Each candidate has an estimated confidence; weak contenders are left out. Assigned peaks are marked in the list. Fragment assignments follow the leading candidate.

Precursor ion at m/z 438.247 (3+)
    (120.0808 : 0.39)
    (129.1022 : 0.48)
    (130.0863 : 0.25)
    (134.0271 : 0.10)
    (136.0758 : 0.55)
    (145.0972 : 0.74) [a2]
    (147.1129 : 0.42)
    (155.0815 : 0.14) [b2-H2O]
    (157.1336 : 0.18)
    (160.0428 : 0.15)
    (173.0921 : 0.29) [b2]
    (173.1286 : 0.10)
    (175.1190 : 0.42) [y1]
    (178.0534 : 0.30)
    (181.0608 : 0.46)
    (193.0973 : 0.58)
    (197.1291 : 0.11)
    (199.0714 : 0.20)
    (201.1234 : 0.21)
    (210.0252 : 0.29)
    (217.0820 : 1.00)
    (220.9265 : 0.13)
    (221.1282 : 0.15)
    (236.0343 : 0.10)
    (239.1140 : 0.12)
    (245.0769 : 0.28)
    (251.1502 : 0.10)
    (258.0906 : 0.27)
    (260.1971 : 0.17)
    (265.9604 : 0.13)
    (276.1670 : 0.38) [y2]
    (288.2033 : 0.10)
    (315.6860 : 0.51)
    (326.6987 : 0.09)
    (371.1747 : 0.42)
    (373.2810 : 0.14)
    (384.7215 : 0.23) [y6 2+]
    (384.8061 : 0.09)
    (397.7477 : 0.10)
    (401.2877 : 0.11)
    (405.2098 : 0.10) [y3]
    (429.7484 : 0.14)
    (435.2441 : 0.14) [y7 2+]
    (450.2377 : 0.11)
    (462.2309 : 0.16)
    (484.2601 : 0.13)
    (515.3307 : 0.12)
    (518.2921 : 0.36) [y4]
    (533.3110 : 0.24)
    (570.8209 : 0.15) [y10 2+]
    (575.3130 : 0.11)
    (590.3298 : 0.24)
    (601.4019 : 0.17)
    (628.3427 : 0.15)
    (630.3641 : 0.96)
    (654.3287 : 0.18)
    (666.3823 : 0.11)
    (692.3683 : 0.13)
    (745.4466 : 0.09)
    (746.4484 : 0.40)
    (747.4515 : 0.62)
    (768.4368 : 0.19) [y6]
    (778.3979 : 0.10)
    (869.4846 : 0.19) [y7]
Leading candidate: TATGLTHIIETR (prob. 99%)
Calculated monoisotopic mass: 1311.7147 Da
Explained intensity: 20%
Backbone bonds with an ion: 7 of 11
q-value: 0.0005
Species: Homo sapiens
Order taken from the database: T1-A2, T3-L5, H7-I8

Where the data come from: Material from Homo sapiens was analysed. The sample: material: oocyte (single cell); time: metaphase II; treatment: in vitro maturation. Protease used: trypsin. Instrument: Q Exactive HF (fragmentation by HCD).